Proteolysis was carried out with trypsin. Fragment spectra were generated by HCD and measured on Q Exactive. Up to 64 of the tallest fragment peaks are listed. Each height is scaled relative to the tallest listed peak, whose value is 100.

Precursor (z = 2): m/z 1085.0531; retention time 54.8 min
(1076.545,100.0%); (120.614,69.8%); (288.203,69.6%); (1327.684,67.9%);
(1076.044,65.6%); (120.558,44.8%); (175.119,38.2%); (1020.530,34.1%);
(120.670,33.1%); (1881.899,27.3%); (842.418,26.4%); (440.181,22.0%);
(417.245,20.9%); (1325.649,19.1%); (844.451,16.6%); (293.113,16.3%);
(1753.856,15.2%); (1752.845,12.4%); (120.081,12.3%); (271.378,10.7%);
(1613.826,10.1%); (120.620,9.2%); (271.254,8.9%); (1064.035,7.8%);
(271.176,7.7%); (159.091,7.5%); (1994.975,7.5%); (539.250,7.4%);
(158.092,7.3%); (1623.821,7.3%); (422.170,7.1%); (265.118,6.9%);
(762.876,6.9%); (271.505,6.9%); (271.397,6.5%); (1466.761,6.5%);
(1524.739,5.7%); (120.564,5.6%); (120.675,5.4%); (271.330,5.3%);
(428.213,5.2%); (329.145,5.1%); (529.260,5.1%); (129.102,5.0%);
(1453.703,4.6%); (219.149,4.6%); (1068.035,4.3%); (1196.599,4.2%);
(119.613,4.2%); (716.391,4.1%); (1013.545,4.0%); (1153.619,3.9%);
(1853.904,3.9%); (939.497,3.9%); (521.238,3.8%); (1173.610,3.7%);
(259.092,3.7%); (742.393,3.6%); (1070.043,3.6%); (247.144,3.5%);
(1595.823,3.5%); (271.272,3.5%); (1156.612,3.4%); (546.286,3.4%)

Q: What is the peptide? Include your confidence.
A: EYFVFRPGSIEQAVEEIR [high]

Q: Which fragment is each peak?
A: imm(F) 120.081, y(1)-NH3 158.092, y(1) 175.119, int(FV-CO) 219.149, int(FV) 247.144, int(EE) 259.092, a(2) 265.118, y(2)-NH3 271.176, y(2) 288.203, b(2) 293.113, int(EQA) 329.145, y(3) 417.245, b(3)-H2O 422.170, int(EQAV) 428.213, b(3) 440.181, b(4)-H2O 521.238, y(4)-NH3 529.260, b(4) 539.250, y(4) 546.286, y(6) 716.391, y(13)(2+) 742.393, b(13)(2+) 762.876, b(6) 842.418, y(7) 844.451, y(17)(2+) 1020.530, parent-H2O(2+) 1076.044, parent-NH3(2+) 1076.545, y(10) 1173.610, b(10) 1196.599, b(11) 1325.649, y(12) 1327.684, b(12) 1453.703, y(13)-NH3 1466.761, b(13) 1524.739, a(14) 1595.823, y(14)-NH3 1613.826, b(14) 1623.821, b(15) 1752.845, b(15) M+1 1753.856, a(16) 1853.904, b(16) 1881.899, b(17) 1994.975

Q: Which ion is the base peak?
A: The annotation at m/z 1076.545 is parent-NH3(2+), which stands for the whole peptide after loss of ammonia.

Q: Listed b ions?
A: b2, b3, b4, b6, b10, b11, b12, b13, b14, b15, b16 and b17.